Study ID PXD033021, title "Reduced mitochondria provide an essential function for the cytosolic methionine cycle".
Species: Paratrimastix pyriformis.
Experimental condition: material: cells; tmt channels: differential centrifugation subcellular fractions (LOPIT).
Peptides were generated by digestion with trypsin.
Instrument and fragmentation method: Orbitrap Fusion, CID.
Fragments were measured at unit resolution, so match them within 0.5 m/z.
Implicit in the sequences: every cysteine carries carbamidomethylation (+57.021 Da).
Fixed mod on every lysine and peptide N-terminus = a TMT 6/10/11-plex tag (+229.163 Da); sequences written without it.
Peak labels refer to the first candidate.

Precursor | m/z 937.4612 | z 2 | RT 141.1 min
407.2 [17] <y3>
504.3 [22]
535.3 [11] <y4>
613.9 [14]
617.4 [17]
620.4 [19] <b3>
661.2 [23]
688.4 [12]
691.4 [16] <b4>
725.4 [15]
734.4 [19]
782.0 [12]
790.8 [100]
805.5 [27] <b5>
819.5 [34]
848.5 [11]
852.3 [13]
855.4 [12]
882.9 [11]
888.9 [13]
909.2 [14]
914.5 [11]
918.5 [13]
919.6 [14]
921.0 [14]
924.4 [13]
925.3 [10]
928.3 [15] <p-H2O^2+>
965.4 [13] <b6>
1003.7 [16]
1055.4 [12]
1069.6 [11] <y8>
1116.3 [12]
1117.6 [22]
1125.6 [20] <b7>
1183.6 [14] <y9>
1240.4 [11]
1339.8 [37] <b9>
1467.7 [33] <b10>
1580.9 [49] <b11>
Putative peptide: NIYANCCTLQIQF
Est. probability: 99%
Alternatives: none
Modifications: only the fixed ones
Formula: C79[13C]4H129N20[15N]O24S2
Organism: Paratrimastix pyriformis
Precursor neutral mass: 1872.908 Da
Order taken from the database: N1-Y3, T8-L9, Q12-F13